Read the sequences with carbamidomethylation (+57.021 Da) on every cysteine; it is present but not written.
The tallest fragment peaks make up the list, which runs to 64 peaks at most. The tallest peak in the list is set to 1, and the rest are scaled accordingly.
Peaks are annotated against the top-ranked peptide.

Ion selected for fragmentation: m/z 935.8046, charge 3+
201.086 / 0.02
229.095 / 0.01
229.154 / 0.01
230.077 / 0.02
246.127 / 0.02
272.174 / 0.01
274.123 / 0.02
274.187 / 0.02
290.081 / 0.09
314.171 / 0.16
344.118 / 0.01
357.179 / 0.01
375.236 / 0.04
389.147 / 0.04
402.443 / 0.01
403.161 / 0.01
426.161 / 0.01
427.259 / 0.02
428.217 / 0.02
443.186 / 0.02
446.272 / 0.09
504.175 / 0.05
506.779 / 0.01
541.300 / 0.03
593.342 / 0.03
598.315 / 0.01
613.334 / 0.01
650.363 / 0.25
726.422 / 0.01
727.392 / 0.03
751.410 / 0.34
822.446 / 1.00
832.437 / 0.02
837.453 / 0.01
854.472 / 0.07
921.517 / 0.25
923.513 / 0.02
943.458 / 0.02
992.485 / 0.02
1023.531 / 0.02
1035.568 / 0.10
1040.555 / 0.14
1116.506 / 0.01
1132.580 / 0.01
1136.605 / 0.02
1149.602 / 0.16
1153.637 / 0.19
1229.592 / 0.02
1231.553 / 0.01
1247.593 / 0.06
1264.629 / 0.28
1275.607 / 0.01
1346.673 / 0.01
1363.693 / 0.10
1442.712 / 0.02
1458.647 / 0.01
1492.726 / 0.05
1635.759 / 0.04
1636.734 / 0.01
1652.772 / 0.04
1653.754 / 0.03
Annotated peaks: {"y2": 274.187, "y3": 375.236, "y4": 446.272, "y5": 593.342, "y6": 650.363, "y7": 751.410, "y8": 822.446, "y9": 921.517, "y10": 1035.568, "y11": 1149.602, "y12": 1264.629, "y13": 1363.693, "y14": 1492.726, "y15": 1652.772, "y24^2": 1346.673, "b3": 314.171, "b4": 427.259, "b5": 541.300, "b6": 598.315, "b7": 726.422, "b8": 854.472, "b9": 1040.555, "b10": 1153.637, "b12": 1442.712, "b17^2": 992.485, "y11-NH3": 1132.580, "y12-NH3": 1247.593, "y15-NH3": 1635.759, "b8-NH3": 837.453, "b9-NH3": 1023.531, "b10-NH3": 1136.605, "internal AE": 201.086, "internal NN": 229.095, "internal DN": 230.077, "internal IC-CO": 246.127, "internal IC": 274.123, "internal CE": 290.081, "internal DNN": 344.118, "internal ELN": 357.179, "internal CEV": 389.147, "internal AELN": 428.217, "internal VDNN": 443.186, "internal CEVD": 504.175}
Candidates:
  LAELNGKQWICEVDNNVATGFATVR, almost certain, 99%
Mods: only the fixed ones | Elemental formula: C122H193N35O39S | Monoisotopic mass: 2804.3916 Da | Precursor mass error: +0.1 ppm | Matched intensity: 93% | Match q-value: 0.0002 | Source protein: Uncharacterized protein (NVIE_026960, A0A060HND6) | Residues: 113-137 | Species: Nitrososphaera viennensis | Observed mass: 2804.392 Da

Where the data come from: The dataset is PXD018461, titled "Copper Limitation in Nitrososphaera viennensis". This sample is of Nitrososphaera viennensis EN76 origin. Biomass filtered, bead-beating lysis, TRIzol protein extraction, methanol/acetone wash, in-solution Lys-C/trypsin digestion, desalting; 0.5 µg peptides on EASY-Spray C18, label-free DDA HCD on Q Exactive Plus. Sample conditions: strain: EN76; material: cells; treatment: copper limitation (TETA chelator); time: 13 days; extract: TRIzol protein extract. The enzyme used for digestion was trypsin. The spectra were recorded on Q Exactive Plus. Peaks come from MaxQuant's processed lists, in which most multiply charged fragments are given as 1+.